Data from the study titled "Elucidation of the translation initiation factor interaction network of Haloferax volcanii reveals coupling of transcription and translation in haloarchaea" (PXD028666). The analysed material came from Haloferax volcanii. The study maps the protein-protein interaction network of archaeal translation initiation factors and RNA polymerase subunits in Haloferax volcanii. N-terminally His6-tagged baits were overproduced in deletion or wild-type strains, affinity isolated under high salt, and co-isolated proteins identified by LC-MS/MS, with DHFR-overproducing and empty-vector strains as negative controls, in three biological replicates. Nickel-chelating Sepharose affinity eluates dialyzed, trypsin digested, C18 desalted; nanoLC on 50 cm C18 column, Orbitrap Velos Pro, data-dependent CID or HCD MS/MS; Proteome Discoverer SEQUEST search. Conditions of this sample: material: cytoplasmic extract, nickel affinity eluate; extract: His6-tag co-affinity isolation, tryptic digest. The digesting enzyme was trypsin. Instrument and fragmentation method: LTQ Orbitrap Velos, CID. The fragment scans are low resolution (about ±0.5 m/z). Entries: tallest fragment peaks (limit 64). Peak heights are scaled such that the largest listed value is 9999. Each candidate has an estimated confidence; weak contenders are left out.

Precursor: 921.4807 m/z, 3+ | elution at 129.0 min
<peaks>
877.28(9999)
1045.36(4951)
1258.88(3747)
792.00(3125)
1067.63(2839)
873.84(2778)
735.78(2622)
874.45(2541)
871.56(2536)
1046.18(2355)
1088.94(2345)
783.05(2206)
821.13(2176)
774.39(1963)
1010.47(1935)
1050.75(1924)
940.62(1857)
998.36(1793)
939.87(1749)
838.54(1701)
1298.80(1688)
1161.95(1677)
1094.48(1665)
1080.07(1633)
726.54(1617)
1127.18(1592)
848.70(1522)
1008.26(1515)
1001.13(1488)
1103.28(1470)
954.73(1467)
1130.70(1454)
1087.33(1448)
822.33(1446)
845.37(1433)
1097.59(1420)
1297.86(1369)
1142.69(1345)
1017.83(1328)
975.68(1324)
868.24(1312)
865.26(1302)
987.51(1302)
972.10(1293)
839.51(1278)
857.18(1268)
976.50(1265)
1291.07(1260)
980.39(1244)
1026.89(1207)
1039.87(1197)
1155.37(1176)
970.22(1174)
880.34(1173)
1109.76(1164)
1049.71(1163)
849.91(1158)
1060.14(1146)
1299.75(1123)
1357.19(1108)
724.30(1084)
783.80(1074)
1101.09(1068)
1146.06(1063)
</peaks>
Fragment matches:
724.30: y6
838.54: y7 +N
1067.63: y10 +GAT
735.78: b13++
792.00: b14++ +L
848.70: b15++ +I
877.28: b16++ +G
1088.94: b20++
1258.88: b23++ +PDQ
1010.47: y9 or y18++
Peptide: SIDDISLIRDEVILIGATNHPDQLD (0.99)
Calculated mass: 2761.4134 Da; Mass error: +2.5 ppm; Observed mass: 2761.420 Da; Termini: one end was not made by the enzyme; Stretches of unproven order: S1-I13, A17-T18, P21-Q23, L24-D25